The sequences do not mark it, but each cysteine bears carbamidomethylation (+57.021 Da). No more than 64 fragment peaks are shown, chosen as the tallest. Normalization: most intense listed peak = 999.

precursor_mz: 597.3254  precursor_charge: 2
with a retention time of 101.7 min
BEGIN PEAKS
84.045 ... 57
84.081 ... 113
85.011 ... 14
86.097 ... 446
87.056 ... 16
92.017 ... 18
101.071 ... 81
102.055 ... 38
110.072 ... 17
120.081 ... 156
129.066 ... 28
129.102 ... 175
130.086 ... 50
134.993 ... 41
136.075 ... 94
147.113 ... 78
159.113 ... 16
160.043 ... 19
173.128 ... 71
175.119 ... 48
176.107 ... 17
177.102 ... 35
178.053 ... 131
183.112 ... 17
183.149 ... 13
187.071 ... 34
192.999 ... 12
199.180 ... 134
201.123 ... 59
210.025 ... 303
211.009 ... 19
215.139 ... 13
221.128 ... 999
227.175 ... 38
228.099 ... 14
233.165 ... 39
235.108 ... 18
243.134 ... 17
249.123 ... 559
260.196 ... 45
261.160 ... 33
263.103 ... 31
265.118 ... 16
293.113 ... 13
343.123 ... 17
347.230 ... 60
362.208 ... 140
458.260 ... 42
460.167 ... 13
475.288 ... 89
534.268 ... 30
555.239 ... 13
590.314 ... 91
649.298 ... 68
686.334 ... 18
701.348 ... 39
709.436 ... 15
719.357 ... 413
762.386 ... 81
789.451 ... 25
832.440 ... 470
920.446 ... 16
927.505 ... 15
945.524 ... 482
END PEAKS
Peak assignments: y1 at 147.11 | y2 at 260.20 | y3 at 347.23 | y5 at 590.31 | y7 at 832.44 | y8 at 945.52 | b2 at 249.12 | b3 at 362.21 | b4 at 475.29 | b6 at 719.36 | y1-H2O at 129.10 | y1-NH3 at 130.09 | y4-NH3 at 458.26 | y8-H2O at 927.51 | b6-H2O at 701.35 | a2 at 221.13 | SL-CO internal at 173.13 | SL-H2O internal at 183.11 | LI-CO internal at 199.18 | SL internal at 201.12 | IE-CO internal at 215.14 | LI internal at 227.18 | FL-CO internal at 233.17 | IE internal at 243.13 | FL internal at 261.16 | EDQS internal at 460.17 | immonium E-H2O at 84.05 | immonium K-NH3 at 84.08 | immonium L/I at 86.10 | immonium Q at 101.07 | immonium E at 102.06 | immonium F at 120.08
First choice: TFLIEDQSLK (confident)
Molecular formula: C54H88N12O18
Calculated mass: 1192.6340 Da
Error: +1.9 ppm
Backbone bonds with an ion: 8 of 9

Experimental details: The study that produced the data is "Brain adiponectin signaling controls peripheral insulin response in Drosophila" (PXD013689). The sample originates from Drosophila melanogaster. Experimental condition: material: whole larvae lysate; extract: anti-Myc immunoprecipitation. For digestion, trypsin was used. Data acquired on Q Exactive.